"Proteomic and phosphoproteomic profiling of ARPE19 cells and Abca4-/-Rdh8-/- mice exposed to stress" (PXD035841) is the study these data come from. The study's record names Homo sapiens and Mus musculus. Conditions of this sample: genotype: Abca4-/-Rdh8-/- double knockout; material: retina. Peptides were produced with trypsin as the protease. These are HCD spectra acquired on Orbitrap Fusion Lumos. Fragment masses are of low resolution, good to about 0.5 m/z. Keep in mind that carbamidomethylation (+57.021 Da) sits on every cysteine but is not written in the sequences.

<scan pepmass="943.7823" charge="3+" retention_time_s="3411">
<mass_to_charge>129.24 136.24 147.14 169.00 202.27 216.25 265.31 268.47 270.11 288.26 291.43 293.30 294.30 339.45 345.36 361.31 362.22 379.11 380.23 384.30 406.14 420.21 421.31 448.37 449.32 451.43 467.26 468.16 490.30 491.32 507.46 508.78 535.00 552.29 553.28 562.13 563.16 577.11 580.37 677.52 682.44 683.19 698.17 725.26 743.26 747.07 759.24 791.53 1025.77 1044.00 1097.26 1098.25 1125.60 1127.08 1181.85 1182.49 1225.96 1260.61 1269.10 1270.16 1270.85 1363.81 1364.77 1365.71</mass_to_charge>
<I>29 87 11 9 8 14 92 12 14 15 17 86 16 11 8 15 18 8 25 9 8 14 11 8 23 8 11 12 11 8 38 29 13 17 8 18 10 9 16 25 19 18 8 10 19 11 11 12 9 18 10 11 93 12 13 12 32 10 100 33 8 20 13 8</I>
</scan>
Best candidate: YESSLYSQ[+0.9840]EYSKPAVASFNGLSEGSK (confidence 0.40); alternatively YESSLYSQEYSKPAVASFN[+0.9840]GLSEGSK (confidence 0.30); alternatively YESSLYSQEYSKPAVASFNGLSEGSK picked at isotope +1 (confidence 0.20)
Protein match: Microtubule-associated protein 1B (Map1b, P14873) | Position in protein: 1162-1187 | Organism: Mus musculus
Annotated peaks under the best match: y1 at 147.14 | y3 at 291.43 | y4 at 420.21 | y5 at 507.46 | y7 at 677.52 | y7^2+ at 339.45 | y8 at 791.53 | y10 at 1025.77 | y14 at 1363.81 | y14^2+ at 682.44 | y20^2+ at 1044.00 | y21^2+ at 1125.60 | y22^2+ at 1182.49 | y23^2+ at 1225.96 | y24^2+ at 1269.10 | b2 at 293.30 | b3 at 380.23 | b4 at 467.26 | b5 at 580.37 | b6 at 743.26 | y1-18 at 129.24 | y2-18 at 216.25 | y5-17 at 490.30 | b3-18 at 362.22 | b4-18 at 449.32 | a2 at 265.31 | imm(Y) at 136.24 | y14 M+1 at 1364.77